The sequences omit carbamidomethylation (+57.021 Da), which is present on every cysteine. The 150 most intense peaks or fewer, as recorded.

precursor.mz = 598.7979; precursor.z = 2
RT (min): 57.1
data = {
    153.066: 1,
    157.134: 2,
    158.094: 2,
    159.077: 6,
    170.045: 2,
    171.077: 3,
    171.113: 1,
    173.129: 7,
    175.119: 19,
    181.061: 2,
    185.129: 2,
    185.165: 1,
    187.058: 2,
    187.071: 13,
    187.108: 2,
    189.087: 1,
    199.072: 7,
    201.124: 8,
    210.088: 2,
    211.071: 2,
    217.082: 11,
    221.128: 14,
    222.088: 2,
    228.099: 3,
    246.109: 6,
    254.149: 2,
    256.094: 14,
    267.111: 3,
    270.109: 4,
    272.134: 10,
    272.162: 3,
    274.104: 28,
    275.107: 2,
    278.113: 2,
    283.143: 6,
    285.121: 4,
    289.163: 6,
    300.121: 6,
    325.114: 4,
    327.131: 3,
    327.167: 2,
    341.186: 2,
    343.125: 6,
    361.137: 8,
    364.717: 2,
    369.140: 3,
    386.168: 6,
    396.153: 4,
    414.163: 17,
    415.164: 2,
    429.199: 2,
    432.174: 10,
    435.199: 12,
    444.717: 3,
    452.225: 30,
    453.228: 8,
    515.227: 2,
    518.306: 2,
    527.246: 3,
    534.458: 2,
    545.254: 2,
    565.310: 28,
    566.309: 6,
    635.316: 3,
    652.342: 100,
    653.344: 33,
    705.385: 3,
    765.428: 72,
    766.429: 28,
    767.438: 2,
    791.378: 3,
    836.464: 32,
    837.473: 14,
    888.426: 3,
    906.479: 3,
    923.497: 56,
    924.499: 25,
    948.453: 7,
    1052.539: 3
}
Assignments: 175.119 [y(1)] | 289.163 [y(2)] | 452.225 [y(3)] | 565.310 [y(4)] | 652.342 [y(5)] | 765.428 [y(6)] | 836.464 [y(7)] | 923.497 [y(8)] | 1052.539 [y(9)] | 274.104 [b(3)] | 361.137 [b(4)] | 432.174 [b(5)] | 545.254 [b(6)] | 158.094 [y(1)-NH3] | 272.134 [y(2)-NH3] | 435.199 [y(3)-NH3] | 635.316 [y(5)-NH3] | 256.094 [b(3)-H2O] | 343.125 [b(4)-H2O] | 414.163 [b(5)-H2O] | 527.246 [b(6)-H2O] | 246.109 [a(3)] | 157.134 [int(AL-CO)] | 159.077 [int(SA)] | 173.129 [int(LS-CO)] | 185.129 [int(AL)] | 187.071 [int(GE)] | 189.087 [int(ES-CO)] | 199.072 [int(ES-H2O)] | 201.124 [int(LS)] | 217.082 [int(ES)] | 254.149 [int(SAL-H2O)] | 272.162 [int(SAL)] | 278.113 [int(YN)] | 275.107 [b(3) iso1] | 415.164 [b(5)-H2O iso1] | 453.228 [y(3) iso1] | 566.309 [y(4) iso1] | 653.344 [y(5) iso1] | 766.429 [y(6) iso1] | 767.438 [y(6) iso2] | 837.473 [y(7) iso1] | 924.499 [y(8) iso1]
Call: SGESALSIYNR
Match probability: 99%
Also possible: nothing close
PTMs: none; Mass error: -1.7 ppm; Explained intensity: 85%; Measured neutral mass: 1195.581 Da

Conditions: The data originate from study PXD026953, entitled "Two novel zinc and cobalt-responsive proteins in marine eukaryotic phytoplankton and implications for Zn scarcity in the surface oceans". Conditions of this sample: organism: Thalassiosira pseudonana; strain: CCMP1335; material: whole cells; treatment: cobalt added (no zinc); time: log phase; medium: EDTA-buffered trace metal seawater medium. Digestion protease: trypsin. Acquisition instrument: Q Exactive.